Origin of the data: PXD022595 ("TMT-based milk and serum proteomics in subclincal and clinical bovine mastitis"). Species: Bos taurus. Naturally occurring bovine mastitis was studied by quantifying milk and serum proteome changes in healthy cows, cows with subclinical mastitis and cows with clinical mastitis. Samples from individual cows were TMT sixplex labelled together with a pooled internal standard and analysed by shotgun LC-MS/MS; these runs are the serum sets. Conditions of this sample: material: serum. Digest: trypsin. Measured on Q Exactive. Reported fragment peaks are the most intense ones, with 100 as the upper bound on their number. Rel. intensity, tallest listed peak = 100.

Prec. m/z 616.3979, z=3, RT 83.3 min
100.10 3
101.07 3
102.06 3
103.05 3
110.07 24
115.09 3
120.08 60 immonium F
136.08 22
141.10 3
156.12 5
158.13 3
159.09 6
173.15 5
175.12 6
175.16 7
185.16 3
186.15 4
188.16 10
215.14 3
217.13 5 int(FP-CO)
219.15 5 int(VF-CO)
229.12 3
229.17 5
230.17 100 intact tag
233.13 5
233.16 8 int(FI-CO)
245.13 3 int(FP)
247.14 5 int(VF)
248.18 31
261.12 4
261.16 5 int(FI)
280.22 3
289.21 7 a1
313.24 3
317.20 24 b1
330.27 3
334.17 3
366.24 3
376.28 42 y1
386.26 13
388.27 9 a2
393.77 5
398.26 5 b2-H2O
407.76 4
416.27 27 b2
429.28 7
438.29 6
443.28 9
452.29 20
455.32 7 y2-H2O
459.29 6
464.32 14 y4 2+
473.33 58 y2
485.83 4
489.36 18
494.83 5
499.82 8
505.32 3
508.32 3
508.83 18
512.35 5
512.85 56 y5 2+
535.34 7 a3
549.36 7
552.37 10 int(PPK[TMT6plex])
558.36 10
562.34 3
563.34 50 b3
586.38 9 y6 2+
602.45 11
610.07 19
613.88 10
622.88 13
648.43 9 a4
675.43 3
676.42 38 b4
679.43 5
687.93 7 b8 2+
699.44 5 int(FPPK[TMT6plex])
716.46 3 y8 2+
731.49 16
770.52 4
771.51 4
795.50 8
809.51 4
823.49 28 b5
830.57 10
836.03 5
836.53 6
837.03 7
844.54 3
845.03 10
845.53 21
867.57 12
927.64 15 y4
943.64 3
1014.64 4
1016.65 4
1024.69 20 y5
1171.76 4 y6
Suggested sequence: [TMT6plex]-SVFIFPPK[TMT6plex]PK[TMT6plex]
Chance of being right: 99%
Elemental formula: C83[13C]12H150N15[15N]3O18
Theoretical neutral mass: 1846.1689 Da
Error: +1.6 ppm
Share of listed intensity explained: 55%
Bonds covered: 8 of 9
Residues whose order the peaks leave open: P7-K8